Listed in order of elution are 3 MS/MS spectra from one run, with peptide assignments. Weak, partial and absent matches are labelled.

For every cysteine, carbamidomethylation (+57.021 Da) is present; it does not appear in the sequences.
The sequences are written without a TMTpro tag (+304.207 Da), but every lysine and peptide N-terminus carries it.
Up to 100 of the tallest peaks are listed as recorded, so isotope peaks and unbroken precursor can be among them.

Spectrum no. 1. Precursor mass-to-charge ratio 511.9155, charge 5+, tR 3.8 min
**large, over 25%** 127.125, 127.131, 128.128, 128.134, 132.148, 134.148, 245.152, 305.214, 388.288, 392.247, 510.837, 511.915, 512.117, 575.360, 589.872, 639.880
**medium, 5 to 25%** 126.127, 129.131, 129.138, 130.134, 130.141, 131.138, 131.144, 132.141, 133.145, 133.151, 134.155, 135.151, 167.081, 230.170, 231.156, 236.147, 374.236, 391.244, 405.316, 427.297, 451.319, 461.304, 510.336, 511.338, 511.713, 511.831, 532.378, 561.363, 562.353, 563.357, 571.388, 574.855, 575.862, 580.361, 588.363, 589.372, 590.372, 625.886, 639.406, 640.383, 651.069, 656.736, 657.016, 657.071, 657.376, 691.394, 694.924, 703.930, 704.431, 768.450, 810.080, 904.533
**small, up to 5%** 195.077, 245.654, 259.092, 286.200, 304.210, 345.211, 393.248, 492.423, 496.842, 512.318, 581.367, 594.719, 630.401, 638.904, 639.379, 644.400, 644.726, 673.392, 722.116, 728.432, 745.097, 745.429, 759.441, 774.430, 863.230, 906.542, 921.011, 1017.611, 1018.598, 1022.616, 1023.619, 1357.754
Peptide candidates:
1) SPVKEEVKS[Dehydrated]PEK (50%)
2) SPVKEEVKSPE[Dehydrated]K (40%)
The site of the modification is ambiguous.
Interpreted peaks (top candidate): 451.32 (y1 +K), 580.36 (y2 +E), 589.87 (y5++ +KS[Dehydrated]P), 639.41 (y6++ +V), 703.93 (y7++ +E), 768.45 (y8++ +E), 656.74 (y9+++ +K), 722.12 (y11+++ +PV), 392.25 (b1 +S), 588.36 (b3 +PV), 575.36 (b5++ +KE), 639.88 (b6++ +E), 562.35 (y2-H2O), 728.43 (y4-H2O), 630.40 (y6-H2O++), 694.92 (y7-H2O++), 759.44 (y8-H2O++), 461.30 (a2), 511.92 (parent^5), 167.08 (S[Dehydrated]P internal), 259.09 (EE internal), 532.38 (VK internal), 691.39 (KEE internal), 305.21 (tag ion), 126.13 (reporter ion), 127.13 (reporter ion), 127.13 (reporter ion), 128.13 (reporter ion), 128.13 (reporter ion), 129.13 (reporter ion), 129.14 (reporter ion), 130.13 (reporter ion), 130.14 (reporter ion), 131.14 (reporter ion), 131.14 (reporter ion), 132.14 (reporter ion), 132.15 (reporter ion), 133.15 (reporter ion), 133.15 (reporter ion), 134.15 (reporter ion), 134.16 (reporter ion), 135.15 (reporter ion), 393.25 (b1 13C), 512.12 (parent^5 13C), 512.32 (parent^5 13C2), 563.36 (y2-H2O 13C), 575.86 (b5++ 13C), 581.37 (y2 13C), 590.37 (y5++ 13C), 640.38 (b6++ 13C), 657.07 (y9+++ 13C), 704.43 (y7++ 13C)

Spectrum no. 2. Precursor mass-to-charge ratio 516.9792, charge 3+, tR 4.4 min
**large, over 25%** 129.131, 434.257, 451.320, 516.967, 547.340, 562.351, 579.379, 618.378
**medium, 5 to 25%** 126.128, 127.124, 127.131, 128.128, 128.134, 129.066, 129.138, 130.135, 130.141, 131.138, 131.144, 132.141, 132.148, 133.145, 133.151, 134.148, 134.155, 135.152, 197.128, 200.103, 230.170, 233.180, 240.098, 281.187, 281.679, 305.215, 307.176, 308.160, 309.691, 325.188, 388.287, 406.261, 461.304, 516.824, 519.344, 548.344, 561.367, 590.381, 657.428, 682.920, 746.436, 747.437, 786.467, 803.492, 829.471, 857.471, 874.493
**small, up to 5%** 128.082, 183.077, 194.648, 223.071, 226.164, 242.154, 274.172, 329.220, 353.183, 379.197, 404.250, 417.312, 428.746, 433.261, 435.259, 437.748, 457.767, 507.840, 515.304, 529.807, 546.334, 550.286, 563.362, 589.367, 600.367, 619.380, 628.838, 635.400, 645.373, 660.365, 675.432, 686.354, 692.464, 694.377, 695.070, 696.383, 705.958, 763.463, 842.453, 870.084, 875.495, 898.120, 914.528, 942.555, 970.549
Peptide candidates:
1) ELAQQ[Ammonia-loss]IQK (45%)
2) another sequence or form (55%)
Interpreted peaks: 451.32 (y1 +K), 226.16 (y1++), 579.38 (y2 +Q), 692.46 (y3 +I), 803.49 (y4 +Q[Ammonia-loss]), 434.26 (b1 +E), 547.34 (b2 +L), 618.38 (b3 +A), 746.44 (b4 +Q), 857.47 (b5 +Q[Ammonia-loss]), 970.55 (b6 +I), 561.37 (y2-H2O), 562.35 (y2-NH3), 281.68 (y2-NH3++), 675.43 (y3-NH3), 786.47 (y4-NH3), 914.53 (y5-NH3), 457.77 (y5-NH3++), 600.37 (b3-H2O), 406.26 (a1), 519.34 (a2), 590.38 (a3), 829.47 (a5), 942.56 (a6), 200.10 (AQ internal), 240.10 (QQ[Ammonia-loss] internal), 353.18 (QQ[Ammonia-loss]I internal), 305.22 (tag ion), 126.13 (reporter ion), 127.12 (reporter ion), 127.13 (reporter ion), 128.13 (reporter ion), 128.13 (reporter ion), 129.13 (reporter ion), 129.14 (reporter ion), 130.14 (reporter ion), 130.14 (reporter ion), 131.14 (reporter ion), 131.14 (reporter ion), 132.14 (reporter ion), 132.15 (reporter ion), 133.15 (reporter ion), 133.15 (reporter ion), 134.15 (reporter ion), 134.16 (reporter ion), 135.15 (reporter ion), 435.26 (b1 13C), 548.34 (b2 13C), 619.38 (b3 13C), 747.44 (b4 13C)

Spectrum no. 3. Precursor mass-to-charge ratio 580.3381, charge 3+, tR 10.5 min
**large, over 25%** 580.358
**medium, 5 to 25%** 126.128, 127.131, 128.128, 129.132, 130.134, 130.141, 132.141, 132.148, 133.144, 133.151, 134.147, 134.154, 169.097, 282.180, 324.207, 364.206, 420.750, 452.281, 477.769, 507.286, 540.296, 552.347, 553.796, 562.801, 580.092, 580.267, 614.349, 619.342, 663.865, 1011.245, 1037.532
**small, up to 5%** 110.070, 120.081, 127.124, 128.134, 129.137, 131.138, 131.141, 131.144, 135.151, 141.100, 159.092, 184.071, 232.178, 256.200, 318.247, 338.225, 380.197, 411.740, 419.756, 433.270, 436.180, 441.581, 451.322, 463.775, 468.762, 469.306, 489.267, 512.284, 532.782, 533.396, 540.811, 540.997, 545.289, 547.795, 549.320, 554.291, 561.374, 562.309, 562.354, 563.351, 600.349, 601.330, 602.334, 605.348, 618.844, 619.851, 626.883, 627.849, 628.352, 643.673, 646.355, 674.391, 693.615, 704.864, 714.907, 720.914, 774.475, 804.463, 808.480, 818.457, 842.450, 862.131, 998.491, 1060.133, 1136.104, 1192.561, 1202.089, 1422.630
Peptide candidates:
1) AVDHINSTIAPALI (90%)
Error: -1.4 ppm; Peptide ends: one end was not made by the enzyme; Order taken from the database: A1-H4, S7-I9, P11-L13
Interpreted peaks: 364.21 (b4++), 420.75 (b5++ +I), 477.77 (b6++ +N), 628.35 (b9++ +STI), 663.87 (b10++ +A), 804.46 (b13++ +PAL), 411.74 (b5-H2O++), 468.76 (b6-H2O++), 512.28 (b7-H2O++), 562.80 (b8-H2O++), 619.34 (b9-H2O++), 562.35 (a3), 282.18 (IAP internal), 110.07 (H immonium), 126.13 (reporter ion), 127.12 (reporter ion), 127.13 (reporter ion), 128.13 (reporter ion), 128.13 (reporter ion), 129.13 (reporter ion), 129.14 (reporter ion), 130.13 (reporter ion), 130.14 (reporter ion), 131.14 (reporter ion), 131.14 (reporter ion), 131.14 (reporter ion), 132.14 (reporter ion), 132.15 (reporter ion), 133.14 (reporter ion), 133.15 (reporter ion), 134.15 (reporter ion), 134.15 (reporter ion), 135.15 (reporter ion)

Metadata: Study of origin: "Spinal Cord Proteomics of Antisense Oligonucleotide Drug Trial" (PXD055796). The sample under study is from Homo sapiens. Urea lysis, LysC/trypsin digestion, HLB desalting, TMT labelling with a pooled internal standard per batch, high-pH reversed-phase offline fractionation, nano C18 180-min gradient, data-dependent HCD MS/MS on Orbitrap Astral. Sample conditions: run type: fraction series; material: spinal cord tissue; extract: high-pH reversed-phase peptide fraction; fraction: 87. Cleavage enzyme: trypsin. The spectra come from Orbitrap Astral, and fragmentation was by HCD.